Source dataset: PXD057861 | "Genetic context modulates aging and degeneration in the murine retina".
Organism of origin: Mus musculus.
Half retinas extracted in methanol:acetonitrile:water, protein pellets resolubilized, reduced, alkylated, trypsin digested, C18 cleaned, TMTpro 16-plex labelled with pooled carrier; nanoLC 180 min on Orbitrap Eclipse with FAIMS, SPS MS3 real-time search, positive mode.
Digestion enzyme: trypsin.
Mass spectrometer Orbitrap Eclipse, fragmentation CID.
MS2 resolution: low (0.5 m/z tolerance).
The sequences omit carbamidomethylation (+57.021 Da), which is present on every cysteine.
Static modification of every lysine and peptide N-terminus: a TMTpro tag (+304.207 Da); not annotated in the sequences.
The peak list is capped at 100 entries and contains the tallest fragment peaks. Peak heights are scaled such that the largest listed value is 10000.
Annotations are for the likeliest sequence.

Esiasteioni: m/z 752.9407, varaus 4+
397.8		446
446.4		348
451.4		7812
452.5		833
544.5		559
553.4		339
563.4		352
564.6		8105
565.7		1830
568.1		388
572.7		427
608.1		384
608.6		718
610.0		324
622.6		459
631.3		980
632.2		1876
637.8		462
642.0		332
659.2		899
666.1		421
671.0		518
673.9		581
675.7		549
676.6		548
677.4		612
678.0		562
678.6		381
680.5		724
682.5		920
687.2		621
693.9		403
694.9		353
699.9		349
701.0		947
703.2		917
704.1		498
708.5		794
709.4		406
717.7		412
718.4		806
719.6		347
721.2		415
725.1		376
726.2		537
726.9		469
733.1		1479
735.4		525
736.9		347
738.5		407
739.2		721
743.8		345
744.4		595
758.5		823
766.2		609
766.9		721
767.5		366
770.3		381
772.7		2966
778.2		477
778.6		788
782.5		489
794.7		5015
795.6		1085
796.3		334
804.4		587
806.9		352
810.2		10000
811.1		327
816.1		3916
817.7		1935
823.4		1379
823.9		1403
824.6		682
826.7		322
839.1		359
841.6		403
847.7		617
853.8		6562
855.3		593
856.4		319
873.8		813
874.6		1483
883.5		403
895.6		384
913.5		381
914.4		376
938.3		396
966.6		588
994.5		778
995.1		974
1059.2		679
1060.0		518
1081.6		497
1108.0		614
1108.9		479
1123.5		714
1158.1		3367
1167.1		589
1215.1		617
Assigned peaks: 451.4 = y1 +K; 564.6 = y2 +L; 632.2 = y8++; 682.5 = y9++ +T; 631.3 = b3 +VQV; 794.7 = b4 +Y; 1158.1 = b19-H2O++; 452.5 = y1 iso1; 565.7 = y2 iso1; 795.6 = b4 iso1
Sequence: VQVYPPVGAMSVLTQLQESLLK - 0.90
Calculated monoisotopic mass: 3007.7277 Da
Precursor mass error: +2.0 ppm
Intensity explained: 30%
Backbone bonds with an ion: 6 of 21
Taxon: Mus musculus
Precursor neutral mass: 3007.734 Da
Order taken from the database: V1-V3, P5-L13, Q15-L20